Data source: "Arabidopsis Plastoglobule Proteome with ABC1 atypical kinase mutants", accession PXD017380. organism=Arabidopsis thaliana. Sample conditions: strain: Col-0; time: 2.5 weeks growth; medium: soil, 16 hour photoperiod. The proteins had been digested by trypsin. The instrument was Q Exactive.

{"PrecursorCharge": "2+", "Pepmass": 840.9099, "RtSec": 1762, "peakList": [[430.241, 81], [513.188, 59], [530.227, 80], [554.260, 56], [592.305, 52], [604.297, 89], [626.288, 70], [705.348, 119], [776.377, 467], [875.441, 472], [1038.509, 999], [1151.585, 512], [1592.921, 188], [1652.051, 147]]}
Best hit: ATDNQLYVATC[Propionamide]SPAR, 85%; or something unlisted, 15%
Precursor error: +6.9 ppm | Explained intensity: 87%
Fragment annotation: 1038.509 is y9, 1151.585 is y10, 875.441 is y8, 776.377 is y7, 705.348 is y6, 604.297 is y5, 430.241 is y4, 530.227 is b5, 626.288 is b6-NH3, 513.188 is b5-NH3